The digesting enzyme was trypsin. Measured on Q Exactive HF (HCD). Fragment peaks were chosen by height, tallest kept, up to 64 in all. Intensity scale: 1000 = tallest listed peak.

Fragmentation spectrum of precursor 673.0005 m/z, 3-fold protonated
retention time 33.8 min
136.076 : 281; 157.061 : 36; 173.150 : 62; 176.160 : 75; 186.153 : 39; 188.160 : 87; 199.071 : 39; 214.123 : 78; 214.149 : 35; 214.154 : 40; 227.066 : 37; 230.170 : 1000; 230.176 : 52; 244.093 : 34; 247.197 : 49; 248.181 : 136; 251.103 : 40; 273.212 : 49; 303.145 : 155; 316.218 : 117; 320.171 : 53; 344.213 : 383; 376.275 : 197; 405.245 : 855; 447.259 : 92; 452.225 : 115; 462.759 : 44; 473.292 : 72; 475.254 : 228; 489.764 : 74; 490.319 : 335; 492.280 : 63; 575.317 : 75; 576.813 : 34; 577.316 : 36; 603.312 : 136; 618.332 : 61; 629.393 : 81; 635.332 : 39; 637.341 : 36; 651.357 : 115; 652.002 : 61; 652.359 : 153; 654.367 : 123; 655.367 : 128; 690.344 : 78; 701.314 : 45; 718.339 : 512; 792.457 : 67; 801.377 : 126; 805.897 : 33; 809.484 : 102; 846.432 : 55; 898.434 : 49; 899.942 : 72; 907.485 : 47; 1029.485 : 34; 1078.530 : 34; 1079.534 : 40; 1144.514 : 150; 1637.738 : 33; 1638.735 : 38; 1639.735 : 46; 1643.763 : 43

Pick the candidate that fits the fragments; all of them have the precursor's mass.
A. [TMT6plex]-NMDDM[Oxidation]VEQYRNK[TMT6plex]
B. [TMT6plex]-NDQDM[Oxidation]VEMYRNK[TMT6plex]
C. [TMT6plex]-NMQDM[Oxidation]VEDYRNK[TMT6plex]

Select C ([TMT6plex]-NMQDM[Oxidation]VEDYRNK[TMT6plex]). Counting the matched b and y ions gives 6 for A, 5 for B and 10 for C.

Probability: 99%
Labelled peaks:
  136.076 immonium Y
  230.170 whole tag
  244.093 internal-QD
  316.218 a(1)
  320.171 internal-YR
  344.213 b(1)
  376.275 y(1)
  405.245 y(4)^2
  447.259 a(2)
  462.759 y(5)^2
  473.292 y(2)-17
  475.254 b(2)
  490.319 y(2)
  575.317 a(3)
  576.813 y(7)^2
  577.316 y(7)^2 M+1
  603.312 b(3)
  629.393 y(3)-17
  690.344 a(4)
  701.314 b(4)-17
  718.339 b(4)
  792.457 y(4)-17
  801.377 b(5)-64
  809.484 y(4)
  907.485 y(5)-17
  1029.485 b(7)-64
  1144.514 b(8)-64